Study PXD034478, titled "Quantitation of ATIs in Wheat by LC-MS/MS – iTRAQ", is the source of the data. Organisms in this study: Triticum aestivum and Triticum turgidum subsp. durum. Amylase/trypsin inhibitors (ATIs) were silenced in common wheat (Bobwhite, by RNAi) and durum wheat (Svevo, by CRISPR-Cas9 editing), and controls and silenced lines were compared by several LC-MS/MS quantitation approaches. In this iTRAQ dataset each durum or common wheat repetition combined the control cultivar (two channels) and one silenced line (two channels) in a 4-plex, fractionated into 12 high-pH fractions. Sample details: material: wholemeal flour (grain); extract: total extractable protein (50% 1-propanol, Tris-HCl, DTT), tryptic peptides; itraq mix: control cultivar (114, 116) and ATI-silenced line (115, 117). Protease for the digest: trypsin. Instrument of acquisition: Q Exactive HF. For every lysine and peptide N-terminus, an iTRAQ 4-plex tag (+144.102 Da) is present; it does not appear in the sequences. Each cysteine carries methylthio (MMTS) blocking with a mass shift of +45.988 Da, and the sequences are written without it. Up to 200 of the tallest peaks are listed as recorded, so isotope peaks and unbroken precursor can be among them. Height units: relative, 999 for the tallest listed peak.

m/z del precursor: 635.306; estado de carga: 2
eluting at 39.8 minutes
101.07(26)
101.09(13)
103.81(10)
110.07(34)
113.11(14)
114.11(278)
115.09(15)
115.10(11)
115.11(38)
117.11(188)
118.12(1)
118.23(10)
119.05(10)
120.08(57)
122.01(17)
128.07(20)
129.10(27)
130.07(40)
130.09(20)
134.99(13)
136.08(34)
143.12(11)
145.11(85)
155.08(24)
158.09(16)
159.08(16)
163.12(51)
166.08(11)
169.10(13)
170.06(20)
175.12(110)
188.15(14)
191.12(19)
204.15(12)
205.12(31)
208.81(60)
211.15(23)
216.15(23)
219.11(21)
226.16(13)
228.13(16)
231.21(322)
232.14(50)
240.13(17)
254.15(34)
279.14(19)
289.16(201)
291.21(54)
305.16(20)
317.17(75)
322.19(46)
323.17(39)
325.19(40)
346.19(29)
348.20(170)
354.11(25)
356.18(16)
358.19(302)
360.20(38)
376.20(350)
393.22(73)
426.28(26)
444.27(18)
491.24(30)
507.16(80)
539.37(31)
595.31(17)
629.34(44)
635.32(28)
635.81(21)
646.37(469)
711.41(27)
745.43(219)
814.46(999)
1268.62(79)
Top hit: SGSCVPGVAFR (high, 90%)
Mods: only the fixed ones | Molecular formula: C51[13C]3H88N15[15N]O15S2 | Monoisotopic mass: 1268.6127 Da | Intensity explained: 54% | Cleavage: one end was not made by the enzyme | Order not shown by the fragments: P6-V8
Peaks accounted for:
114.11	reporter ion
115.11	reporter ion
117.11	reporter ion
118.12	reporter ion M+1
120.08	imm. F
145.11	tag ion
155.08	internal PG
158.09	y1-NH3
175.12	y1
191.12	internal AF-CO
204.15	a1
219.11	internal AF
228.13	internal GVA
232.14	b1
254.15	internal VPG
289.16	b2
305.16	y2-NH3
322.19	y2
325.19	internal PGVA
348.20	a3
358.19	b3-H2O
376.20	b3
393.22	y3
491.24	y9++
629.34	y6-NH3
635.32	parent++
646.37	y6
745.43	y7